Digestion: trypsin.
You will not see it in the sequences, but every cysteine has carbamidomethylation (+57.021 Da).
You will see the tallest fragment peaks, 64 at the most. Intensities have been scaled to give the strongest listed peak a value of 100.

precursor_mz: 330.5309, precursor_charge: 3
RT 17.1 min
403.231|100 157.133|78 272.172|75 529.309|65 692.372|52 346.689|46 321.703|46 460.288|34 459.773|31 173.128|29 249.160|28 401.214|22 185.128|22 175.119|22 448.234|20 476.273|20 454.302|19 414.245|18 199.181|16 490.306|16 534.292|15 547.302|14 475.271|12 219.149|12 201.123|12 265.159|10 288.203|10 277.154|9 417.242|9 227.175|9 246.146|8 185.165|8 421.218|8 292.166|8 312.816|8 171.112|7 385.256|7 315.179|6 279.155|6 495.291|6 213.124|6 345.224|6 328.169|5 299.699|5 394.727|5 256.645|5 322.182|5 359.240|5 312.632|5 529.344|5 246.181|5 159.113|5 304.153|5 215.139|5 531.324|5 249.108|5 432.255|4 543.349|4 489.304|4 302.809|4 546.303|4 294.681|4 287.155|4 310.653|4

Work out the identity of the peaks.
m/z 157.133: a2
m/z 175.119: y1
m/z 185.128: b2
m/z 199.181: int. LL-CO
m/z 227.175: int. LL
m/z 249.160: int. LY-CO
m/z 256.645: y4-NH3(2+)
m/z 265.159: y4(2+)
m/z 272.172: y2
m/z 277.154: int. LY
m/z 292.166: int. YK
m/z 346.689: y5(2+)
m/z 401.214: y3
m/z 403.231: y6(2+)
m/z 459.773: y7(2+)
m/z 495.291: precursor(2+)
m/z 529.309: y4
m/z 534.292: int. LYKE
m/z 692.372: y5

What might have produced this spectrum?
ALLYKEPR
Probability correct: 0.99
Runners-up: n/a

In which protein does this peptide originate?
cGMP-dependent protein kinase (PKG, Q8MMZ7), residues 375 to 382 (not unique: other genes encoding it, 1).